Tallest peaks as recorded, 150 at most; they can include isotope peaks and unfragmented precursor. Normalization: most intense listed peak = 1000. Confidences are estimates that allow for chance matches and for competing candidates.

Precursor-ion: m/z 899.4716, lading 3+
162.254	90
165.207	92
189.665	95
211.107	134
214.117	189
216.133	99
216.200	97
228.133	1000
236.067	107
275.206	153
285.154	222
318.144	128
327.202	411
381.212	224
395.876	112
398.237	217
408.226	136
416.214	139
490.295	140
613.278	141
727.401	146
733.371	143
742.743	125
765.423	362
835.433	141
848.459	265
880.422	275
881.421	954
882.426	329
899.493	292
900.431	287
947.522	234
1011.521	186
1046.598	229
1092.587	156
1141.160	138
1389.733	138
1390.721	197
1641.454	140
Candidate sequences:
  INVALSESTSKLDEVVVM(ox)GFASQKK 90%
Elemental formula: C117H198N30O40S | Share of listed intensity explained: 52% | Backbone bonds with an ion: 8 of 24 | From protein: SusC-like TonB-dependent receptor (Fjoh_4814, A5FAF5) | Location: 89-113 | Residues whose order the peaks leave open: I1-N2, L5-E7, S8-V16, V17-M18, G19-A21, S22-Q23
Explained peaks: 211.107: b(2)-NH3 | 214.117: internal-NV | 216.133: internal-SK | 228.133: b(2) | 275.206: y(2) | 285.154: internal-NVA | 327.202: b(3) | 381.212: b(4)-NH3 | 398.237: b(4) | 490.295: y(4) | 727.401: b(7) | 765.423: y(7) | 848.459: y(8)-CH4SO | 947.522: y(9)-CH4SO | 1011.521: y(9) | 1046.598: y(10)-CH4SO | 1092.587: y(10)-H2O | 1389.733: y(13)-CH4SO

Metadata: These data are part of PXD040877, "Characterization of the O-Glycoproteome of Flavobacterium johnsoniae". The sample was obtained from Flavobacterium johnsoniae UW101. Sample conditions: strain: UW101; material: soluble fraction; extract: SDS-PAGE gel bands, trypsin digest. Proteolytic enzyme: trypsin. Recorded on Orbitrap Fusion Lumos.